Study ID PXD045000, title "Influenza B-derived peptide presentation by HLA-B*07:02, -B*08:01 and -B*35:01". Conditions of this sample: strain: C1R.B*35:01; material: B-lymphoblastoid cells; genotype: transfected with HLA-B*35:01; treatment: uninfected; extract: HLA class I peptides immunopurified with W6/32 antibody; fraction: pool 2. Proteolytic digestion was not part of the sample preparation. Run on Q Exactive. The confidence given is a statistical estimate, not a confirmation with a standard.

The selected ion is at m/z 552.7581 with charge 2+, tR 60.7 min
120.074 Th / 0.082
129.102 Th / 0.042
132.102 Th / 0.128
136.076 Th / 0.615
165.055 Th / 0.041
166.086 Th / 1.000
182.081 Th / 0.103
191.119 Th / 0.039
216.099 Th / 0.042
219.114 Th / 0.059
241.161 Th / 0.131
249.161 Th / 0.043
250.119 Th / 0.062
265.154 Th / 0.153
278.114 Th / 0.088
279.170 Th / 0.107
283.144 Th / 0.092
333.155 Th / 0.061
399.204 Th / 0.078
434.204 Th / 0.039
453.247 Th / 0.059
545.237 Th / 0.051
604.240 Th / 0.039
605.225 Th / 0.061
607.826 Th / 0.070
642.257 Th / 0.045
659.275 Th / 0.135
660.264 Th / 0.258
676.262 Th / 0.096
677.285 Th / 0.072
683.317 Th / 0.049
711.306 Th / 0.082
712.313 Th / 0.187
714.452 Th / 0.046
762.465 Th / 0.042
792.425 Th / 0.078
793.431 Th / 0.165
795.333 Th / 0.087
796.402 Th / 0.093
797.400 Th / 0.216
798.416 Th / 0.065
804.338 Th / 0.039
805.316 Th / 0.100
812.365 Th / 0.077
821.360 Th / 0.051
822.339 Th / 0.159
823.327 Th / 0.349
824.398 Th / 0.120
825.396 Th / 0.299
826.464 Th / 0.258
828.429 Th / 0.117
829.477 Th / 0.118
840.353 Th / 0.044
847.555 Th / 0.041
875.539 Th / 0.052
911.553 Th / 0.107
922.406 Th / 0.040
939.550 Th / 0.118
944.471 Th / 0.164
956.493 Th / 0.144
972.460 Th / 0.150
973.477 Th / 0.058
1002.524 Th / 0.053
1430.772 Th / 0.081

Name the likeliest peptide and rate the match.
  FANTEGGYVF, probability 99%

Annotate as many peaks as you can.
{"136.076": "imm. Y", "166.086": "y1", "191.119": "a2", "219.114": "b2", "265.154": "y2", "278.114": "GGY internal", "333.155": "b3", "434.204": "b4", "545.237": "b5-18", "659.275": "b7-18", "660.264": "b7-17", "677.285": "b7", "822.339": "b8-18", "823.327": "b8-17", "840.353": "b8"}

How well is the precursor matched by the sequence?
The error is +8.4 ppm, given a calculated m/z of 552.7535.

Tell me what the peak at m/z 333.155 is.
m/z 333.155 is labelled b3, which refers to the first 3 residues (FAN), charge 1+.